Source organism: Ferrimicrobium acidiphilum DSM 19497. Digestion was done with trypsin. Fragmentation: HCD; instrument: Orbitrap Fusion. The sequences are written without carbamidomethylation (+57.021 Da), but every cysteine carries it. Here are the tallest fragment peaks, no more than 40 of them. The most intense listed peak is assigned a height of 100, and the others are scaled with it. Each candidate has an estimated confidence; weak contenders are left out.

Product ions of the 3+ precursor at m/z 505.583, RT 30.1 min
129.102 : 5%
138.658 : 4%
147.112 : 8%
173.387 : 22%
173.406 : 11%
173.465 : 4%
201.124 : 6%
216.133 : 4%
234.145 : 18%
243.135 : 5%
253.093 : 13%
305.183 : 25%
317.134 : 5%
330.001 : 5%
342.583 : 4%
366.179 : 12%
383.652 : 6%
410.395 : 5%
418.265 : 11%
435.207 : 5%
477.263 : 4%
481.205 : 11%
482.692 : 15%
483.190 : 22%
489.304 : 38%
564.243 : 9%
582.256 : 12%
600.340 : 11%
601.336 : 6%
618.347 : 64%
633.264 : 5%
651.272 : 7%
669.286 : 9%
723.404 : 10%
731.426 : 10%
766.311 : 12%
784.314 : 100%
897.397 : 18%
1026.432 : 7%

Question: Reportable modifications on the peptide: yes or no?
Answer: No, there is none to report.

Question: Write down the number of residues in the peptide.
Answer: 14 residues long.

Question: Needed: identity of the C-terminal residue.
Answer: The residue is lysine (K).

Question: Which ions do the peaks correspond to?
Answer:
ion	m/z
y1	147.11
y2	234.15
y3	305.18
y4	418.27
y5	489.30
y6	618.35
y7	731.43
b2	253.09
b3	366.18
b4	481.21
b5	582.26
b6	669.29
b7	784.31
b8	897.40
b9	1026.43
y1-H2O	129.10
y2-H2O	216.13
y4-NH3++	201.12
y6-H2O	600.34
b5-H2O	564.24
b6-H2O	651.27
b7-H2O	766.31
b7-H2O++	383.65
IE internal	243.14

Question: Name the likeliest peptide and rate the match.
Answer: DHLDTSDIEAIASK - firm, 99%

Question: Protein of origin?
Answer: ATP-dependent RecD-like DNA helicase (recD2, A0A0D8FR69), residues 72 to 85.